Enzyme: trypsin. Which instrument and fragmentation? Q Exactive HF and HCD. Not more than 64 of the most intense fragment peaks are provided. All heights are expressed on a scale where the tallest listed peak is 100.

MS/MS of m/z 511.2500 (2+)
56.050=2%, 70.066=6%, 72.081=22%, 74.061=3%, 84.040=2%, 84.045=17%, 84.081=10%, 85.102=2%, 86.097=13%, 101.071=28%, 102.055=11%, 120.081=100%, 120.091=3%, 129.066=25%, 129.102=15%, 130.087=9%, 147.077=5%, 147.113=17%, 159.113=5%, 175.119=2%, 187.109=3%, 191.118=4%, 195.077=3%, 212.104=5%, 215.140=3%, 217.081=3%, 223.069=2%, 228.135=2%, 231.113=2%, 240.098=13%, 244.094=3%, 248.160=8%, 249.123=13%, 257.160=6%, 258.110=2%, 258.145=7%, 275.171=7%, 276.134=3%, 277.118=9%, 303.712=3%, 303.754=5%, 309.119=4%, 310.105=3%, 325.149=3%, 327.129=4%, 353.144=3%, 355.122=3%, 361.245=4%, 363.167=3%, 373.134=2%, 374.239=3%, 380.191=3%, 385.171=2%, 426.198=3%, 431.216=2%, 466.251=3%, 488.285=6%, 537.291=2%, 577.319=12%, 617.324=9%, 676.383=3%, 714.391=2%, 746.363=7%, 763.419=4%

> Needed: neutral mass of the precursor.
M = (m/z − 1.00728) × 2 = 1020.485 Da.

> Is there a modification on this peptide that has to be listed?
No.

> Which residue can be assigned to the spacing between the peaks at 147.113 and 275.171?
The gap equals 128.058 and corresponds to glutamine (Q), which has a residue mass of 128.059.

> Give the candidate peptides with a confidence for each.
GAFEENVQK
ID confidence: near certain, 99%

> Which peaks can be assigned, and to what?
| m/z | ion |
|---|---|
| 72.08 | imm. V |
| 84.05 | imm. E-H2O |
| 84.08 | imm. K-NH3 |
| 101.07 | a2 |
| 102.06 | imm. E |
| 120.08 | imm. F |
| 129.07 | b2 |
| 129.10 | y1-H2O |
| 130.09 | y1-NH3 |
| 147.11 | y1 |
| 228.14 | VQ internal |
| 244.09 | EN internal |
| 249.12 | FE-CO internal |
| 257.16 | y2-H2O |
| 258.15 | y2-NH3 |
| 275.17 | y2 |
| 276.13 | b3 |
| 277.12 | FE internal |
| 355.12 | EEN-H2O internal |
| 373.13 | EEN internal |
| 374.24 | y3 |
| 488.29 | y4 |
| 617.32 | y5 |
| 746.36 | y6 |

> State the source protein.
ATP-binding subunit ClpA (ClpA) (FTRO_0080070, A0A3F3H4L1), residues 179 to 187.